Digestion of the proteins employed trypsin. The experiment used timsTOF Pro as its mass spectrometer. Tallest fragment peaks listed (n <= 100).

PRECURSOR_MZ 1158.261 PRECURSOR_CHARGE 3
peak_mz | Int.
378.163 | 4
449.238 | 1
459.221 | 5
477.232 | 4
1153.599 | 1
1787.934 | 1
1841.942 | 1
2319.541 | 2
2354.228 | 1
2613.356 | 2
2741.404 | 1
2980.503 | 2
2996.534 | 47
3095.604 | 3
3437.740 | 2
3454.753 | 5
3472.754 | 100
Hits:
1) EFTVPGTQSTATIQGLRPDTDYTITLYAVTGR 0.60
2) none of these 0.40
Fragment assignments: b3 = 378.163; a4 = 449.238; b4-H2O = 459.221; b4 = 477.232; b17 = 1787.934; y16 = 1841.942; y21 = 2354.228; y24 = 2613.356; y25 = 2741.404; y28 = 2996.534; y29 = 3095.604; p = 3472.754